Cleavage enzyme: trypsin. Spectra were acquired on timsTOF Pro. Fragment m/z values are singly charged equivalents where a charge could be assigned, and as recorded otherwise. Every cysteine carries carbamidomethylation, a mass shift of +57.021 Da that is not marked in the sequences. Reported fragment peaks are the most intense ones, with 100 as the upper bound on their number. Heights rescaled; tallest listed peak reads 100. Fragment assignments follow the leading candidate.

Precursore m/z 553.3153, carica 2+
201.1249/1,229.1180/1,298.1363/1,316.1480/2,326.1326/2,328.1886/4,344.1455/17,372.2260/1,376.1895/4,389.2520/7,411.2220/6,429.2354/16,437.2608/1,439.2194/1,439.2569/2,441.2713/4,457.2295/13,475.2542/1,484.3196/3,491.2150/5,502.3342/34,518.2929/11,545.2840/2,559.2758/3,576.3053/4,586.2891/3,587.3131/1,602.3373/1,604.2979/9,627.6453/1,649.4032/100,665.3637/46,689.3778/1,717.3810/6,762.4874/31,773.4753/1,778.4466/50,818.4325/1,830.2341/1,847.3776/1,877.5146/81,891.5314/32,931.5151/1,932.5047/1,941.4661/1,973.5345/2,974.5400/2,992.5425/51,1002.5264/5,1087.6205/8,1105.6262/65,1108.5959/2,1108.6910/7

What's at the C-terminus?
Residue: arginine (R).

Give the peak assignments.
389.2520: y2 +K(+86.04)R; 502.3342: y3 +L; 649.4032: y4 +F; 762.4874: y5 +L; 877.5146: y6 +D; 439.2569: y6 2+; 992.5425: y7 +D; 229.1180: b2 +LD; 344.1455: b3 +D; 457.2295: b4 +L; 604.2979: b5 +F; 717.3810: b6 +L; 931.5151: b7 +K(+86.04); 372.2260: y2-NH3; 974.5400: y7-H2O; 326.1326: b3-H2O; 439.2194: b4-H2O; 586.2891: b5-H2O; 201.1249: a2; 316.1480: a3; 429.2354: a4; 576.3053: a5; 1105.6262: precursor; 376.1895: internal DLF; 491.2150: internal DDLF

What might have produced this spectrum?
LDDLFLK(+86.04)R
Certainty: 90%

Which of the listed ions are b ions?
b2, b3, b4, b5, b6 and b7.